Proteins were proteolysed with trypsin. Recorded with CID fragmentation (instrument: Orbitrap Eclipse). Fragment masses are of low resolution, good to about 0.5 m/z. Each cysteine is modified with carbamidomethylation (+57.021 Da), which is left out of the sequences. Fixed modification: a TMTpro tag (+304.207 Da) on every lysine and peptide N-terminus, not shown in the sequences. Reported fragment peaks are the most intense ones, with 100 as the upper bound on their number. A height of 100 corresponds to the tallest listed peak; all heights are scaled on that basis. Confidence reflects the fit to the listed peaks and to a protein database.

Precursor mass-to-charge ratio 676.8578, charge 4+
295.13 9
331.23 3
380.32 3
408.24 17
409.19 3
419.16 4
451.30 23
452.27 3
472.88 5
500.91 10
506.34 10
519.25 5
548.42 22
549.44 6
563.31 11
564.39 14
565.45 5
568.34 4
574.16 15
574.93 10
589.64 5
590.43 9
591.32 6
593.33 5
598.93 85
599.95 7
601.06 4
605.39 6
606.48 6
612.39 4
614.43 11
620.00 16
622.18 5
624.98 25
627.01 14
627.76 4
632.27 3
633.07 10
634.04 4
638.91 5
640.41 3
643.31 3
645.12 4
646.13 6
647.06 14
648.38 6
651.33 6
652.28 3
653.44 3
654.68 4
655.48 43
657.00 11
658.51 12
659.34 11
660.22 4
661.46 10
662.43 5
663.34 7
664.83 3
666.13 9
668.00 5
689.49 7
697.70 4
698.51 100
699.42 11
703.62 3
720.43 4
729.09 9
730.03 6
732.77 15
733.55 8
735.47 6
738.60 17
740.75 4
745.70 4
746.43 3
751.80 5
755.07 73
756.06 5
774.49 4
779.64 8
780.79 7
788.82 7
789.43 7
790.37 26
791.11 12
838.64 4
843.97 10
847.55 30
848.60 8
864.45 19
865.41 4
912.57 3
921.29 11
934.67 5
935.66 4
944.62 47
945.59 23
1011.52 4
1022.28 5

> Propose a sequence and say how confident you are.
  LTSEEFNAIFTFYDKDR - almost certain

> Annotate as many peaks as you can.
{"y5^2": 500.91, "y7^2": 624.98, "y8^2": 698.51, "y9^2": 755.07, "y10^2": 790.37, "y11^2": 847.55, "y12^2": 921.29, "y12^3": 614.43, "b2": 519.25, "b4": 735.47, "b5": 864.45, "b6": 1011.52, "b8^2": 598.93, "b9^2": 655.48, "b10^2": 729.09, "b12-18^2": 843.97, "b5 isotope": 865.41}